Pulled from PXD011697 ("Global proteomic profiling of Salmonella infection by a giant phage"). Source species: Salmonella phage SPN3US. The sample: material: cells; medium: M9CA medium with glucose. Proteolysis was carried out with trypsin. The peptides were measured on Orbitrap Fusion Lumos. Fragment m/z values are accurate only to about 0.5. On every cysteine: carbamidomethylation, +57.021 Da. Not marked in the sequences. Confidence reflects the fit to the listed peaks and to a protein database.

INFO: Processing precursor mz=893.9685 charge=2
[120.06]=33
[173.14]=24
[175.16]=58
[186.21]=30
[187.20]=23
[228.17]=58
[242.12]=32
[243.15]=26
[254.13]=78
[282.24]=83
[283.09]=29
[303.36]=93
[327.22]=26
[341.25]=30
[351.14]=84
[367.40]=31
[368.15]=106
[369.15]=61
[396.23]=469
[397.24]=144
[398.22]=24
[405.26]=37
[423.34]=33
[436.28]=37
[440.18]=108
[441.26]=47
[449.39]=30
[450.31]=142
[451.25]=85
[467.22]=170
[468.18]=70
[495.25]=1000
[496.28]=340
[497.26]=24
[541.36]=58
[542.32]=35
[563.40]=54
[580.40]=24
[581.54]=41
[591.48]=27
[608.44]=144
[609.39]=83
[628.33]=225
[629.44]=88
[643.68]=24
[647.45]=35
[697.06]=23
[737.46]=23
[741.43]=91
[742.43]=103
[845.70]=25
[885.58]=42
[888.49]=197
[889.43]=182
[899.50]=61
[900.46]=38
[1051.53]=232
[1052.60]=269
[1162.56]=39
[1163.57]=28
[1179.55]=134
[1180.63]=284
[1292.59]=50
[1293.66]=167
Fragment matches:
* 175.16 = y1
* 303.36 = y3
* 440.18 = y4
* 541.36 = y5
* 628.33 = y6
* 741.43 = y7
* 888.49 = y8
* 1051.53 = y9
* 1179.55 = y10
* 1292.59 = y11
* 282.24 = b3
* 396.23 = b4
* 495.25 = b5
* 608.44 = b6
* 899.50 = b8
* 228.17 = y2-18
* 1162.56 = y10-17
* 591.48 = b6-17
* 254.13 = a3
* 368.15 = a4
* 467.22 = a5
* 580.40 = a6
* 120.06 = immonium F
* 397.24 = b4 isotope
* 496.28 = b5 isotope
* 629.44 = y6 isotope
* 900.46 = b8 isotope
* 1163.57 = y10-17 isotope
Candidates, best first:
* (pyro)-EGLNVLQYFISTHGAR 0.75